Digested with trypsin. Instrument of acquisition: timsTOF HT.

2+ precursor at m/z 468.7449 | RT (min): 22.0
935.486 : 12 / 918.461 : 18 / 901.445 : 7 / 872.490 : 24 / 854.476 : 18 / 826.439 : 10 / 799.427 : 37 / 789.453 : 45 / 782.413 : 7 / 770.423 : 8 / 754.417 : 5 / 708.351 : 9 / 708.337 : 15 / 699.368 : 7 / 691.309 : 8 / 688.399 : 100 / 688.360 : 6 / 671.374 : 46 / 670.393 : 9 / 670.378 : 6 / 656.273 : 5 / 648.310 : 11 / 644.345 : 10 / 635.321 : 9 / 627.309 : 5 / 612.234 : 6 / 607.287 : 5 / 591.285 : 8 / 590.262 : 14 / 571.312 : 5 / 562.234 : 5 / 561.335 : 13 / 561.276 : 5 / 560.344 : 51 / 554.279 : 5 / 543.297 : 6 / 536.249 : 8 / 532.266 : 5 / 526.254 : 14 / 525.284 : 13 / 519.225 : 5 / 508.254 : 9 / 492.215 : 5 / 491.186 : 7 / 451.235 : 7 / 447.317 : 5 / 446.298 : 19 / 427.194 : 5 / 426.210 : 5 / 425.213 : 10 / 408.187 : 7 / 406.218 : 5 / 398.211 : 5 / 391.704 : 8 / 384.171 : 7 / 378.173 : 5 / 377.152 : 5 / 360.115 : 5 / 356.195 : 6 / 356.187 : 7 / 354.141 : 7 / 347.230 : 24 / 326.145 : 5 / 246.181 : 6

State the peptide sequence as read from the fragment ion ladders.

The precursor, m/z 468.7449 with charge state 2+, has neutral mass 935.475 Da.

For the y series, read from the C-terminus and start from water plus a proton (19.018):
y2 246.181: +227.163 = tentatively K + V, order unknown
y3 347.230: +101.049 = T
y4 446.298: +99.068 = V
y5 560.344: +114.046 = N
y6 688.399: +128.055 = Q
y7 789.453: +101.054 = T
Intact peptide (MH+) less the final y ion: 147.03 = M(+15.99)

b series (read from the N-terminus; start 1.007, a proton):
b? 377.152: +376.145 = an unassigned stretch
b? 491.186: +114.034 = N
b? 590.262: +99.076 = V
b? 691.309: +101.047 = T
Subtract the last b ion from the whole peptide (MH+, less water): 227.16 = tentatively K + V, order unknown

What the steps support is M[Oxidation]TQNVT[227.163 Da]; they leave the rest open.

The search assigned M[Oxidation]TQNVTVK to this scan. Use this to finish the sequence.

227.163: VK, 227.163 by calculation
Its calculated mass is 935.475 Da, and the precursor gives 935.475.

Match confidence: very strong
Assigned peaks: 688.399 = y6; 560.344 = y5; 671.374 = y6-NH3; 789.453 = y7; 347.230 = y3; 446.298 = y4; 590.262 = b5; 670.393 = y6-H2O; 691.309 = b6; 491.186 = b4; 246.181 = y2; 427.194 = b4-CH4SO; 377.152 = b3; 627.309 = b6-CH4SO